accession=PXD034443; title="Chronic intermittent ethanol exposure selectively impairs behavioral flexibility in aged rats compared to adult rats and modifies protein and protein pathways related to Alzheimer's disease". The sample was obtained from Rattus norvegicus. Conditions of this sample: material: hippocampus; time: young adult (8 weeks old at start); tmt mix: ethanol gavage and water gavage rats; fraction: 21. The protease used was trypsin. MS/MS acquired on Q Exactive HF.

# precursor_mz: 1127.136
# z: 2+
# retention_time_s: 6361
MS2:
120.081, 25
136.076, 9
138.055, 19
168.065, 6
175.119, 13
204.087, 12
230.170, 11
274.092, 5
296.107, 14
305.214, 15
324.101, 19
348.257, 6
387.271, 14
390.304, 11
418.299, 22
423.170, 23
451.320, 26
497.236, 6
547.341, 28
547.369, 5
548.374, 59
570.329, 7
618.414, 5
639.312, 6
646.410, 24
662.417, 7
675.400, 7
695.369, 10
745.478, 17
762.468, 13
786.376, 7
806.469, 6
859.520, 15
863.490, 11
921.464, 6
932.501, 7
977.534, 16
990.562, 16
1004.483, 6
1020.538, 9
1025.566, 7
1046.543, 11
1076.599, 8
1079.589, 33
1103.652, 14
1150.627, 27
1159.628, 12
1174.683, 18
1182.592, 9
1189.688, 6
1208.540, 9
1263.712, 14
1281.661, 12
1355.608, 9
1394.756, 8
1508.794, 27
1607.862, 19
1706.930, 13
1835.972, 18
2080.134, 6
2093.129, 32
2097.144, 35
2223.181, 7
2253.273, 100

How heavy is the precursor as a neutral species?
2252.257 Da, the result of (m/z minus 1.00728) times 2.

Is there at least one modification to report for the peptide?
Yes. Modification(s): a TMTpro tag on the N-terminus.

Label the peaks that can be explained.
ion	m/z
y1	175.119
y3	387.271
y9	1079.589
y10	1150.627
y11	1263.712
y12	1394.756
y13	1508.794
y14	1607.862
y15	1706.930
y16	1835.972
b1	418.299
b2	547.341
b3	646.410
b4	745.478
b5	859.520
b6	990.562
b7	1103.652
b8	1174.683
a1	390.304
a3	618.414
precursor	2253.273
immonium F	120.081
immonium Y	136.076
tag ion	305.214

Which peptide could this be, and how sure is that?
[TMTpro]-IEVVNMLAPYAVFDIVR (99%)

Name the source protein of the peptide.
Erlin-1 (Erlin1, B1WBY7), residues 156 to 172.

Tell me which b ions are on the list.
b1, b2, b3, b4, b5, b6, b7 and b8.

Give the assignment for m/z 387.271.
It is y3 at m/z 387.271: the last 3 residues (IVR), charge 1+.